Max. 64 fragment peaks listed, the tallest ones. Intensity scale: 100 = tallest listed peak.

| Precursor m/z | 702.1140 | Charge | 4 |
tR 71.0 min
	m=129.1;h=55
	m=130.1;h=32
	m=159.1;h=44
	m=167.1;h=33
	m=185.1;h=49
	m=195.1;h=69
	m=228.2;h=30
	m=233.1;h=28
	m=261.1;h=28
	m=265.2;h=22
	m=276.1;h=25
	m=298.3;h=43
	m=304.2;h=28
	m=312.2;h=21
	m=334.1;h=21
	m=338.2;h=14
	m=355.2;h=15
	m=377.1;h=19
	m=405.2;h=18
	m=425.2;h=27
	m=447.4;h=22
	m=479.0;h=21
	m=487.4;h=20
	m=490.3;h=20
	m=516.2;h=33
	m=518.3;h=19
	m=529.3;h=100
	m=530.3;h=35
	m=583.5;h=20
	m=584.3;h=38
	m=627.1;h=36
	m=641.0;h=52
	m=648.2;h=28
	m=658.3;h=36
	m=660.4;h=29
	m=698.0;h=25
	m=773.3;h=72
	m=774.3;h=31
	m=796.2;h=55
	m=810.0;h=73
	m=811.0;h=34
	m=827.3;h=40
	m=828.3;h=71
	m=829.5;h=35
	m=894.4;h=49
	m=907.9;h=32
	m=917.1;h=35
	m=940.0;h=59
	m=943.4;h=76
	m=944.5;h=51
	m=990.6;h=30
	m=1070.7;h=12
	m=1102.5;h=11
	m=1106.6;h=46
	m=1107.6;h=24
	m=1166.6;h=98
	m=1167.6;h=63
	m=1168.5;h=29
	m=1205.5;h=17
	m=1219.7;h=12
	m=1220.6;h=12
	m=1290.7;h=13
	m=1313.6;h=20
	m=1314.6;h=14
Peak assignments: y5 at 529.3; y5 2+ at 265.2; y6 +E at 658.3; y8 +GI at 828.3; y11 +PLK at 1166.6; y15 2+ at 796.2; y21 2+ at 1205.5; b2 +GH at 195.1; b7 at 827.3; b9 +FQ at 1102.5; a2 at 167.1; y18 3+ or b17 3+ at 660.4; W immonium at 159.1; y5 isotope at 530.3; y8 isotope at 829.5; y11 isotope at 1167.6
Proposed sequence: GHTTDEWFQLSSHIPLKGIEPGSLR 99%
Mods: none
Formula: C126H193N35O38
Calculated monoisotopic mass: 2804.4246 Da
Precursor mass error: +0.8 ppm
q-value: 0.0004
Precursor neutral mass: 2804.427 Da
Residues whose order the peaks leave open: G1-H2, D5-W7, F8-Q9, S11-I14, P15-K17, G18-I19, P21-R25

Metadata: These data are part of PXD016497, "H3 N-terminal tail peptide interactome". The sample was obtained from Xenopus laevis. Sample conditions: material: egg extract; extract: biotinylated H3.3 N-terminal tail peptide pull-down, streptavidin beads. Protein cleavage by trypsin. Data were collected with HCD fragmentation on Orbitrap Fusion. The fragment scans are low resolution (about ±0.5 m/z).